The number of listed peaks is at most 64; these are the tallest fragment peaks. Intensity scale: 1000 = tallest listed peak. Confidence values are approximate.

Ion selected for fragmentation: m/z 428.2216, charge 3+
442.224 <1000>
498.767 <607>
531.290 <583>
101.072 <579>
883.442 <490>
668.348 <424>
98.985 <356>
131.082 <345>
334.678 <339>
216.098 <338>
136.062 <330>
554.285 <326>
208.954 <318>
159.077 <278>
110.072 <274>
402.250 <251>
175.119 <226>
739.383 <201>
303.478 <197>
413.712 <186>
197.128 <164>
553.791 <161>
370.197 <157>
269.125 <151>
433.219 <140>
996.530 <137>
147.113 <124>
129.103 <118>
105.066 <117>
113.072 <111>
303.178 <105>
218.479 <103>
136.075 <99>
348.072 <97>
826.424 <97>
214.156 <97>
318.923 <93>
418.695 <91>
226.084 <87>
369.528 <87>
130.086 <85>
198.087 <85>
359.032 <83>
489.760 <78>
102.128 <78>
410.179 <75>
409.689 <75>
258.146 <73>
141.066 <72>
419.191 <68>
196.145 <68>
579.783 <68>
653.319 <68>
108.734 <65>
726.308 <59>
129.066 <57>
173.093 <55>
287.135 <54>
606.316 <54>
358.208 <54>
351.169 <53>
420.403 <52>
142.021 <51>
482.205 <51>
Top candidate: ASQLGSAHEVQR
Est. probability: 0.99
PTMs: none
Calculated mass: 1281.6426 Da
Precursor error: +0.3 ppm
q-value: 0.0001
Protein match: Spectrin alpha chain (alpha-Spec, P13395)
Protein positions: 1174-1185
Order not shown by the fragments: none
Peak assignments: y8(2+) 442.224 | y9(2+) 498.767 | y4 531.290 | Imm-Q 101.072 | y8 883.442 | y5 668.348 | a2 131.082 | y5(2+) 334.678 | int SQ 216.098 | y10-NH3(2+) 554.285 | b2 159.077 | Imm-H 110.072 | y3 402.250 | y1 175.119 | y6 739.383 | y7(2+) 413.712 | y10-H2O(2+) 553.791 | y6(2+) 370.197 | b3-H2O 269.125 | y8-H2O(2+) 433.219 | y9 996.530 | y2 303.178 | y7 826.424 | int SQ-H2O 198.087 | y9-H2O(2+) 489.760 | int LGS 258.146 | b2-H2O 141.066 | b3 287.135 | y11(2+) 606.316

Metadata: organism=Drosophila melanogaster. Sample conditions: material: cultured cells; medium: Schneider's Drosophila medium; time: 48 h. Digestion protease: trypsin. Precursors were fragmented using HCD; instrument: Q Exactive HF.